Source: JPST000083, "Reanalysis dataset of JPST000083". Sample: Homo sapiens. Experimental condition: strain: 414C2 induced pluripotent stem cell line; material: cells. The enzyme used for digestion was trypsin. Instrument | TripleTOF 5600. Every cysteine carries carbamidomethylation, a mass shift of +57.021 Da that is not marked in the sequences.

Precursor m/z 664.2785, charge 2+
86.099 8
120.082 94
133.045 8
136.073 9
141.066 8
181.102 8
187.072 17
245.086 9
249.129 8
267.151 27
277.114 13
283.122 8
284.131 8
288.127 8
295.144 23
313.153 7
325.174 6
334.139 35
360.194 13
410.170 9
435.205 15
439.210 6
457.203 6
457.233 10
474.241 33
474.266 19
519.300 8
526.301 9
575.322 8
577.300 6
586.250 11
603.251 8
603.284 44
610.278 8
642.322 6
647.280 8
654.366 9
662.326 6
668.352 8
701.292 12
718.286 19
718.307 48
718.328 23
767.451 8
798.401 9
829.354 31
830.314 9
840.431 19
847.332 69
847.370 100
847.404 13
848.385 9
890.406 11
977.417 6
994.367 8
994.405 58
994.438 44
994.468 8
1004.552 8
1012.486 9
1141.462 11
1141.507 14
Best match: ADFFEDENGQR (0.99)
Mods: none
Monoisotopic mass: 1326.5477 Da
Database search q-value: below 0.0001
Species: Homo sapiens
Residues the ladder does not order: A1-D2, G9-R11
Assignments: 120.08: F immonium; 187.07: b_2; 267.15: int FF-CO; 295.14: int FF; 334.14: b_3; 360.19: y_3; 410.17: int DFF; 474.24: y_4; 586.25: y_5-NH3; 603.28: y_5; 701.29: y_6-NH3; 718.31: y_6; 829.35: y_7-H2O; 830.31: y_7-NH3; 847.37: y_7; 994.44: y_8; 1141.51: y_9